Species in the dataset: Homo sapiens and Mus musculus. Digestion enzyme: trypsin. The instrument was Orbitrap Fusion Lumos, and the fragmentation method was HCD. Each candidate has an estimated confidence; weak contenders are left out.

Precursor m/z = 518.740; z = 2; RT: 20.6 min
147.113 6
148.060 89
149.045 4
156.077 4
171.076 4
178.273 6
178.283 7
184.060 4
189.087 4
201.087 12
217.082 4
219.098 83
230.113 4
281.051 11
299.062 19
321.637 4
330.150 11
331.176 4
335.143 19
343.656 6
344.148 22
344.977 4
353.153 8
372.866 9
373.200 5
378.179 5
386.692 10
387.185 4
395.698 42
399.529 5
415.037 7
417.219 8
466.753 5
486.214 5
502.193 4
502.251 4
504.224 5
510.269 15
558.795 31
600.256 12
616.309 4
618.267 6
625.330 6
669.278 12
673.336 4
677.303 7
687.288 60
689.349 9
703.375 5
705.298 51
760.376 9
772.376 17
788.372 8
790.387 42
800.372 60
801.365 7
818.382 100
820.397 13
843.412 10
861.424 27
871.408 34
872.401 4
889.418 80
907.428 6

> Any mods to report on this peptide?
No, none to report.

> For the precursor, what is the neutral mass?
Using (m/z − 1.00728) × 2, the mass is 1035.465 Da.

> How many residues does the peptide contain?
Peptide length = 9 residues.

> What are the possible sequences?
ESMRNSLAE
Match confidence: 99%

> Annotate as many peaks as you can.
y1 148.060; a2 189.087; y2-H2O 201.087; b2 217.082; y2 219.098; b6-H2O^2 344.148; b6^2 353.153; b4-H2O 486.214; b4 504.224; b5-H2O 600.256; b5 618.267; a6 677.303; b6-H2O 687.288; b6 705.298; a7 790.387; b7-H2O 800.372; b7 818.382; y7 820.397; a8 861.424; b8-H2O 871.408; b8-NH3 872.401; b8 889.418; y8 907.428